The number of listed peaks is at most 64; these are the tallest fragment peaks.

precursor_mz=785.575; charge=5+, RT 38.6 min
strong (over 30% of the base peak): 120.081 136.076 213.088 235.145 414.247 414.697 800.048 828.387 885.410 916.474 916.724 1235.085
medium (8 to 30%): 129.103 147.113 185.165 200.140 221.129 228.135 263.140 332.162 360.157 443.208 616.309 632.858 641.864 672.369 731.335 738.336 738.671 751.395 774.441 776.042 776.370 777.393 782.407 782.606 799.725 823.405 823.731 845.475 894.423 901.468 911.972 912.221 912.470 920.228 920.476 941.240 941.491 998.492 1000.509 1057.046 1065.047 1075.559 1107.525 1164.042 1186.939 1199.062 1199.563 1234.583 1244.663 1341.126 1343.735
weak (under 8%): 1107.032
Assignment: ELMHLGNMMHSHALHFYYLAAPDFVLGPDSDPAAR, probability 90%
Chemical formula: C177H259N47O49S3 | Intensity explained: 32% | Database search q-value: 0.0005 | Source protein: F420-non-reducing hydrogenase subunit alpha (vhuA, Q6LWL5) | Position in protein: 93-127 | Taxon: Methanococcus maripaludis | Residues whose order the peaks leave open: E1-Y18, L19-A20, P22-V25, S30-D31, P32-R35
Ions assigned: imm(F) at 120.08; imm(Y) at 136.08; y9+ at 885.41; y8+ at 828.39; y4+ at 414.25; y8++ at 414.70; b20++ 13C at 1199.56; b18+++ 13C at 738.67; internal PDF at 360.16; y9++ at 443.21; y10+ at 998.49; b21++ at 1234.58; y6+ at 616.31; y7+ at 731.34; b18+++ at 738.34; b20++ at 1199.06

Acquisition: Organisms in this study: Nitratidesulfovibrio vulgaris str. Hildenborough and Methanococcus maripaludis S2. Sample details: treatment: monoculture; material: whole cells; medium: CCMA medium, anaerobic, 37 °C; time: stationary phase. Enzymatic digestion was performed using trypsin. The peptide ions were fragmented by HCD; the mass spectrometer was Orbitrap Exploris 480.